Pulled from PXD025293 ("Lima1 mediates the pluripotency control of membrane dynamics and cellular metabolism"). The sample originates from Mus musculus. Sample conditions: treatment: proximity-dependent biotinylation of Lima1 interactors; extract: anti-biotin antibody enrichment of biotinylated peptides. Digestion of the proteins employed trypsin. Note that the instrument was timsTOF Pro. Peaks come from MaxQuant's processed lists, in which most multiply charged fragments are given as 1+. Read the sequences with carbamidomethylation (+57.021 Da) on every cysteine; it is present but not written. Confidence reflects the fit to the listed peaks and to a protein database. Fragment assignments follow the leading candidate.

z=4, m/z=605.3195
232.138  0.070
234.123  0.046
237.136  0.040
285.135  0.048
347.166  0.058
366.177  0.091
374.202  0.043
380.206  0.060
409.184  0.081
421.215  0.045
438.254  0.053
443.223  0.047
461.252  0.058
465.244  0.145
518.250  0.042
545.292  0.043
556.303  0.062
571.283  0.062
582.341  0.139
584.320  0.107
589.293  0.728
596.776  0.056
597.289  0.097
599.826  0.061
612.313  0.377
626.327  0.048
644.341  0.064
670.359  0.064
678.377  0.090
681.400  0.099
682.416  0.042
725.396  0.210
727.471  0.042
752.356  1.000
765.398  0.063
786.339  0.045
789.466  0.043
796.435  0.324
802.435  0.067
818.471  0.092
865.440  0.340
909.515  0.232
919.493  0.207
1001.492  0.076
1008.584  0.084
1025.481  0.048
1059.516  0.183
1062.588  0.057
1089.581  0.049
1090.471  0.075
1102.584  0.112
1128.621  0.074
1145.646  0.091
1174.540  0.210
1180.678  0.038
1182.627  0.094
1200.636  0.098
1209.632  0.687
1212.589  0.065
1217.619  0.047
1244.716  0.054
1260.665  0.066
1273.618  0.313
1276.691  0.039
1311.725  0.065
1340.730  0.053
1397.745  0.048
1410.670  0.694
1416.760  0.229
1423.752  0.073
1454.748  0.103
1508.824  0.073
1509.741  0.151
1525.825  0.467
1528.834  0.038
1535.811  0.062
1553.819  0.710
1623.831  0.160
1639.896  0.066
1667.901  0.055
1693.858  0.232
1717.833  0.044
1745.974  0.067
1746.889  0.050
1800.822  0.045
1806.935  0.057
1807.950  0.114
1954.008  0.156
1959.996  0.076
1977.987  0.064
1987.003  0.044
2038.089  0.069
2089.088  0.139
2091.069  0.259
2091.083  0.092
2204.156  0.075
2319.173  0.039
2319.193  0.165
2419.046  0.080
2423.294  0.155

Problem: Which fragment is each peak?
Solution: 232.138 y2; 347.166 y3; 589.293 y5; 752.356 y6; 865.440 y7; 1059.516 y9; 1174.540 y10; 1273.618 y11; 1410.670 y12; 1509.741 y13; 1693.858 y15; 1806.935 y16; 1954.008 y17; 2091.083 y18; 2204.156 y19; 1102.584 y19 2+; 2319.193 y20; 465.244 b4; 612.313 b5; 725.396 b6; 796.435 b7; 909.515 b8; 1008.584 b9; 1145.646 b10; 1244.716 b11; 1416.760 b13; 1553.819 b14; 556.303 b15 3+; 443.223 y4-NH3; 571.283 y5-H2O; 1535.811 b14-H2O; 584.320 a5; 1525.825 a14; 1209.632 precursor 2+; 237.136 internal VH; 285.135 internal HF; 366.177 internal DLH; 409.184 internal HVDG; 1807.950 y16 iso1

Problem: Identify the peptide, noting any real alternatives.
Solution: VDLHFIALVHVDGHLYELDGR, probability 0.99

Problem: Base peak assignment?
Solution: Identity of m/z 752.356: y6 - the last 6 residues (YELDGR), charge 1+.

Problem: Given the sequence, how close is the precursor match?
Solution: We calculate m/z 605.3196, so the error is -0.1 ppm.

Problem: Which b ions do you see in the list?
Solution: b4, b5, b6, b7, b8, b9, b10, b11, b13, b14 and b15.

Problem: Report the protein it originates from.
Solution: Ubiquitin carboxyl-terminal hydrolase isozyme L3 (Uchl3, Q9JKB1), residues 166 to 186.